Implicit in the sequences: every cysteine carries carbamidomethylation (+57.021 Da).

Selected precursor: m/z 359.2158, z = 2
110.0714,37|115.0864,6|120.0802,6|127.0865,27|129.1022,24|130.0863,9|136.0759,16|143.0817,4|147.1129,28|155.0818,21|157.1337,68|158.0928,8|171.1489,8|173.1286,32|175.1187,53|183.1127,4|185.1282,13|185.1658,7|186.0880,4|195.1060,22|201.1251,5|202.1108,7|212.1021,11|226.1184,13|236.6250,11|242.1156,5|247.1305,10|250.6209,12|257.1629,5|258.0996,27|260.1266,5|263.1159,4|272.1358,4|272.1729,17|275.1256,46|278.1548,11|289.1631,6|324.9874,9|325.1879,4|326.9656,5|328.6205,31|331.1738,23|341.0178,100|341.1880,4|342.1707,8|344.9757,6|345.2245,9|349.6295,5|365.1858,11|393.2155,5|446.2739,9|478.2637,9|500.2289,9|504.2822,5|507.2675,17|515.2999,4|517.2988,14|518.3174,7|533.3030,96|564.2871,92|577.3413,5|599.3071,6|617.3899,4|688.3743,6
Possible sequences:
1. AISTAVR: 95%
Mods: none; Molecular formula: C30H56N10O10; Error: -1.4 ppm; Matched intensity: 24%; Bond coverage: 4 of 6; Stretches of unproven order: A1-I2, A5-V6
Fragment matches:
a2: 157.1337
y1-NH3: 158.0928
y1: 175.1187
b2: 185.1282
y2-NH3: 257.1629
y3: 345.2245
y4: 446.2739
y5: 533.3030

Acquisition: The sample was obtained from Bos taurus. Recorded for this sample: strain: Holstein; material: rumen epithelium. Proteolysis was carried out with trypsin. How were the spectra acquired? On Q Exactive HF, using HCD.